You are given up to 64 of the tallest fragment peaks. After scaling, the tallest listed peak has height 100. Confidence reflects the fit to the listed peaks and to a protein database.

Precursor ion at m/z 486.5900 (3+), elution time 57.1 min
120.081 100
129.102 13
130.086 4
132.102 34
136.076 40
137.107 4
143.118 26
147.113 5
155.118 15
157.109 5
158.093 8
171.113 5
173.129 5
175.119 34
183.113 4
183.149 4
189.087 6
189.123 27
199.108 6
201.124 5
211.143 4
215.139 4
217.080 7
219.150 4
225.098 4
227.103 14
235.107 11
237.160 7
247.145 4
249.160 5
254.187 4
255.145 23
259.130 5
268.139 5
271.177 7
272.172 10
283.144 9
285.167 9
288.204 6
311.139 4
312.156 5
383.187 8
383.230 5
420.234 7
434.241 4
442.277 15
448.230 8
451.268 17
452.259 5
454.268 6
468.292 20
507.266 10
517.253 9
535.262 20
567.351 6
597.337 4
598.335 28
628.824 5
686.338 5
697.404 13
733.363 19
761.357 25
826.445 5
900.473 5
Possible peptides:
  RQYSPEVFYLR, almost certain
Chemical formula: C68H100N18O18
Share of listed intensity explained: 56%
Backbone bonds with an ion: 9 of 10
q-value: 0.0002
Organism: Treponema denticola
Order taken from the database: R1-Q2
Identified fragments:
120.081 100 imm F
129.102 13 ?
130.086 4 ?
132.102 34 ?
136.076 40 imm Y
137.107 4 ?
143.118 26 ?
147.113 5 ?
155.118 15 ?
157.109 5 y1-H2O
158.093 8 y1-NH3
171.113 5 ?
173.129 5 ?
175.119 34 y1
183.113 4 ?
183.149 4 ?
189.087 6 ?
189.123 27 ?
199.108 6 int(PE-CO)
201.124 5 ?
211.143 4 ?
215.139 4 ?
217.080 7 ?
219.150 4 int(VF-CO)
225.098 4 ?
227.103 14 int(PE)
235.107 11 ?
237.160 7 ?
247.145 4 int(VF)
249.160 5 ?
254.187 4 ?
255.145 23 ?
259.130 5 b4-H2O²⁺
268.139 5 ?
271.177 7 y2-NH3
272.172 10 ?
283.144 9 int(FY-CO)
285.167 9 b2
288.204 6 y2
311.139 4 int(FY)
312.156 5 ?
383.187 8 ?
383.230 5 ?
420.234 7 a3
434.241 4 y3-NH3
442.277 15 ?
448.230 8 b3
451.268 17 y3
452.259 5 ?
454.268 6 ?
468.292 20 ?
507.266 10 a4
517.253 9 b4-H2O
535.262 20 b4
567.351 6 ?
597.337 4 ?
598.335 28 y4
628.824 5 ?
686.338 5 ?
697.404 13 y5
733.363 19 a6
761.357 25 b6
826.445 5 y6
900.473 5 ?

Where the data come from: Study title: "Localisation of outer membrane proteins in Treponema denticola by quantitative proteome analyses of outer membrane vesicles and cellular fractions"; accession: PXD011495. The specimen is from Treponema denticola ATCC 35405. The sample: strain: ATCC 35405. The enzyme used for digestion was trypsin. The instrument used was Q Exactive.